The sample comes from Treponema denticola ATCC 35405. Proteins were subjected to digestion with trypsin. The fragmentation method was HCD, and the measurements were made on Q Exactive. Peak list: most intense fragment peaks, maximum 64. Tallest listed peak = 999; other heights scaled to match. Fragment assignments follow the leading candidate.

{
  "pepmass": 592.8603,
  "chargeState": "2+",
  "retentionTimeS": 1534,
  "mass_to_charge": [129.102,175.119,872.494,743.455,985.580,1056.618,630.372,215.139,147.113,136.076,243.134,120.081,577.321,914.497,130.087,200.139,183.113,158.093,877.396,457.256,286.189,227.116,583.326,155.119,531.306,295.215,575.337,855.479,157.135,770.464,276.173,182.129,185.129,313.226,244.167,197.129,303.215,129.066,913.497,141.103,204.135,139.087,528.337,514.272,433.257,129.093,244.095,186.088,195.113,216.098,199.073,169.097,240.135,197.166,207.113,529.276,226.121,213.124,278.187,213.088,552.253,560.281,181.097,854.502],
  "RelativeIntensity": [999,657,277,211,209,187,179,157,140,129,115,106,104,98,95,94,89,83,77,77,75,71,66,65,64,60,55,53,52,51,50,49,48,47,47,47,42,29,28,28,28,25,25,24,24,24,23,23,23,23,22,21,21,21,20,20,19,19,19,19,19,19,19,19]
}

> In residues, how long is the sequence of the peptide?
It contains 10 residues.

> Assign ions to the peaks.
y1 (175.119), y2 (303.215), y4 (531.306), y5 (630.372), y6 (743.455), y7 (872.494), y8 (985.580), y9 (1056.618), b2 (200.139), b3 (313.226), y1-NH3 (158.093), y2-NH3 (286.189), y4-NH3 (514.272), y7-NH3 (855.479), b2-H2O (182.129), b2-NH3 (183.113), b3-H2O (295.215), int(AI-CO) (157.135), int(AI) (185.129), int(IE-CO) (215.139), int(IE) (243.134)

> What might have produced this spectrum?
{"KAIEIVNNKR": 0.99}

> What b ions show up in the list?
b2 and b3.

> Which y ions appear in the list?
y1, y2, y4, y5, y6, y7, y8 and y9.